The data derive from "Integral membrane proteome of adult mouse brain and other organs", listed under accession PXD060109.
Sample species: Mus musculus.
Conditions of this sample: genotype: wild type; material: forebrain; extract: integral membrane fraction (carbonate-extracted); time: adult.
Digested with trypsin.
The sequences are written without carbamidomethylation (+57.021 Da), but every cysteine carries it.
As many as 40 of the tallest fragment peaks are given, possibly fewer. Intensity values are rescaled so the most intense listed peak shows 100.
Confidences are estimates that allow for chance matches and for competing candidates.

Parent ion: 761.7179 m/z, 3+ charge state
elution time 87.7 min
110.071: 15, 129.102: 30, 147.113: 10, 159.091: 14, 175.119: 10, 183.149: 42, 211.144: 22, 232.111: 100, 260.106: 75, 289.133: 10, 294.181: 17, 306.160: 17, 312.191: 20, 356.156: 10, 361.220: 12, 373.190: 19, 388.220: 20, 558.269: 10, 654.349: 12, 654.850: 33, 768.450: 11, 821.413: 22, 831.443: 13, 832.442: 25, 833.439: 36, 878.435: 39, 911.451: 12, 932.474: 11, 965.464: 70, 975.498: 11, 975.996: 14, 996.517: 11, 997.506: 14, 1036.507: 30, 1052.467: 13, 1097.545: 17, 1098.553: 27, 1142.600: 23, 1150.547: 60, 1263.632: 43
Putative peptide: WFKDGQELHPLETTVNPSGK, 90%
Modifications: none; Calculated mass: 2282.1331 Da; Precursor error: -0.6 ppm; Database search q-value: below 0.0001; Stretches of unproven order: W1-F2, D4-H9, P10-L11, E12-N16, P17-G19
Marked peaks: 110.071 (imm. H), 129.102 (y1-H2O), 147.113 (y1), 159.091 (imm. W), 306.160 (a2), 388.220 (y4), 911.451 (y17(2+)), 932.474 (y9), 975.498 (y18(2+)), 975.996 (y18(2+) 13C), 1142.600 (y11)